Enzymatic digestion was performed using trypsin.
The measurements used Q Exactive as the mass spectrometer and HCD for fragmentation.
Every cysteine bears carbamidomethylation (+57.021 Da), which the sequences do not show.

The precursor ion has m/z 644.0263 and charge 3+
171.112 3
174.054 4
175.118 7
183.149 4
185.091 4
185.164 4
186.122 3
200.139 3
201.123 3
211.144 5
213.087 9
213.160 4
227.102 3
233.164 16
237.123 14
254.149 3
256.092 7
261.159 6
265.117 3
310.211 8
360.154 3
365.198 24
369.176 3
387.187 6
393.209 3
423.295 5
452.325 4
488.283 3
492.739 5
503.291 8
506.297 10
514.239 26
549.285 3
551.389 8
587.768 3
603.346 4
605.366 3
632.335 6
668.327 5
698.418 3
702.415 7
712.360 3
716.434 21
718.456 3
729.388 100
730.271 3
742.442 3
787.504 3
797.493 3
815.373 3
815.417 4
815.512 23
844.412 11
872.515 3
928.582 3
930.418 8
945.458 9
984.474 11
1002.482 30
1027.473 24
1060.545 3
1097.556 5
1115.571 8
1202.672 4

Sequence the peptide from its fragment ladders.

Converting the precursor at m/z 644.0263 (3+) to neutral mass gives 1929.057 Da.

y series, C-terminal end first, starting from the mass of water plus a proton (19.018):
y1 175.118: +156.100 = R
y? 503.291: +328.173 = an unresolved gap
y? 632.335: +129.044 = E
y? 729.388: +97.053 = P
y? 844.412: +115.024 = D
y? 945.458: +101.046 = T
y? 1002.482: +57.024 = G
y? 1115.571: +113.089 = L/I
From the last y ion up to MH+: 814.49 = an unresolved gap

Take a proton (1.007) as the start and read the b series from the N-terminus:
b2 265.117: +264.110 = a gap (could be T + Y, in either order)
b3 393.209: +128.092 = K
b4 506.297: +113.088 = L/I
b5 603.346: +97.049 = P
b6 716.434: +113.088 = L/I
b8 928.582: +212.148 = a gap (could be L/I + V, in either order)

The complement of y 1115.571 lies 99.07 from b 716.434: V

What the steps support is [gap 264.110]KLPLVLGTDPE[gap 328.173]R; they leave the rest open. Leu and Ile weigh the same, so both are written L.

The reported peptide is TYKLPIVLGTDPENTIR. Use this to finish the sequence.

264.110 = TY (calculated 264.111)
328.173 = NTI (calculated 328.175)
Total: 1929.057 Da calculated, 1929.057 Da from the precursor.

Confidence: secure, 99%
Labelled peaks: y1 at 175.118; y4 at 503.291; y5 at 632.335; y6 at 729.388; y6 2+ at 365.198; y7 at 844.412; y8 at 945.458; y9 at 1002.482; y10 at 1115.571; b2 at 265.117; b3 at 393.209; b4 at 506.297; b5 at 603.346; b6 at 716.434; b8 at 928.582; y3-H2O 2+ at 186.122; y6-NH3 at 712.360; y9-H2O at 984.474; y9-H2O 2+ at 492.739; y10-H2O at 1097.556; y10-H2O 2+ at 549.285; b4-H2O at 488.283; b6-H2O at 698.418; b7-H2O at 797.493; a2 at 237.123; int. LG at 171.112; int. LP-CO at 183.149; int. DP-CO at 185.091; int. IV-CO at 185.164; int. LP at 211.144; int. DP at 213.087; int. IV at 213.160; int. PE at 227.102; int. PIV at 310.211; int. LGTD at 387.187; int. LPIV at 423.295; int. KLPI at 452.325